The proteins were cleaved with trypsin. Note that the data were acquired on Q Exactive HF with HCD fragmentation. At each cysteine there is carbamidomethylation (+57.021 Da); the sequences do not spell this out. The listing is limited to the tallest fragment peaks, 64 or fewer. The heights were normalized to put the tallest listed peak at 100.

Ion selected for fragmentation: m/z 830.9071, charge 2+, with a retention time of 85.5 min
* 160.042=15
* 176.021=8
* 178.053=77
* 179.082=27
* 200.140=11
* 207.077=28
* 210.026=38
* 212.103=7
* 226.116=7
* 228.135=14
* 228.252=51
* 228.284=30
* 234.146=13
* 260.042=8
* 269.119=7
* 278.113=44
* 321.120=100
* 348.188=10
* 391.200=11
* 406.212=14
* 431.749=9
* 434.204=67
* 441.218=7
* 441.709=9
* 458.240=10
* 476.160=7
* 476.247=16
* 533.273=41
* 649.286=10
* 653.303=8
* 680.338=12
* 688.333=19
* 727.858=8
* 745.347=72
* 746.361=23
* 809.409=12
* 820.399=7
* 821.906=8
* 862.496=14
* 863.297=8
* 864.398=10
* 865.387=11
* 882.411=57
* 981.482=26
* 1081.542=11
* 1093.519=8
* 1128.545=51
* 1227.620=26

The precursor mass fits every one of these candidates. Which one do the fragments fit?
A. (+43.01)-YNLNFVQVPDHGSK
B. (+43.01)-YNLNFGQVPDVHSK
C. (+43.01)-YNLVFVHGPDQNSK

Which one? C, (+43.01)-YNLVFVHGPDQNSK.

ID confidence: 0.90
Identified fragments: 234.146 = y2 | 348.188 = y3 | 476.247 = y4 | 688.333 = y6 | 745.347 = y7 | 882.411 = y8 | 441.709 = y8^2 | 981.482 = y9 | 1128.545 = y10 | 1227.620 = y11 | 207.077 = b1 | 321.120 = b2 | 434.204 = b3 | 533.273 = b4 | 680.338 = b5 | 458.240 = y4-18 | 864.398 = y8-18 | 865.387 = y8-17 | 179.082 = a1 | 406.212 = a3 | 821.906 = precursor-18^2 | 200.140 = NL-28 internal | 228.135 = NL internal